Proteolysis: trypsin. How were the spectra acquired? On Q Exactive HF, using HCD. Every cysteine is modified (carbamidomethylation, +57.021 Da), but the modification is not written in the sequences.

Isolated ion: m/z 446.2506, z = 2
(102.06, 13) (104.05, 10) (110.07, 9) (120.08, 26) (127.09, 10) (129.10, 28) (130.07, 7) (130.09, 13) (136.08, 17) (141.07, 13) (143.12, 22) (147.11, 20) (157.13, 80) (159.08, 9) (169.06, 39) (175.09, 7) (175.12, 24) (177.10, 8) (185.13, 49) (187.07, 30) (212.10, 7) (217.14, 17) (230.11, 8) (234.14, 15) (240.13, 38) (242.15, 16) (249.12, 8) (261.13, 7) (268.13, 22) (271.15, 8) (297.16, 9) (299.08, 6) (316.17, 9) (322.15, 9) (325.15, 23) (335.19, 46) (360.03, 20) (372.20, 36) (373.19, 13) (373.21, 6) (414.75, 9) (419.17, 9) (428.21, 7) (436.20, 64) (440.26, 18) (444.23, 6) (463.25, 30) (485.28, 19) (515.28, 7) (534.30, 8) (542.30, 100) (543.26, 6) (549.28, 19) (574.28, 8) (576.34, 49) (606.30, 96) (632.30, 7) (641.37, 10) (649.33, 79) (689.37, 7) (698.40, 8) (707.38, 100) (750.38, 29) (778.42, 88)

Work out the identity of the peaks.
147.11 (y1) | 234.14 (y2) | 335.19 (y3) | 463.25 (y4) | 576.34 (y5) | 707.38 (y6) | 185.13 (b2) | 316.17 (b3) | 129.10 (y1-18) | 130.09 (y1-17) | 689.37 (y6-18) | 157.13 (a2) | 373.19 (internal MIQ) | 444.23 (internal AMIQ) | 104.05 (Imm-M)

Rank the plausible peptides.
* IAMIQTSK, probability 0.99

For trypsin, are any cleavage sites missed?
Count: 0.

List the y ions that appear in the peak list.
y1, y2, y3, y4, y5 and y6.

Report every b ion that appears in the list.
b2 and b3.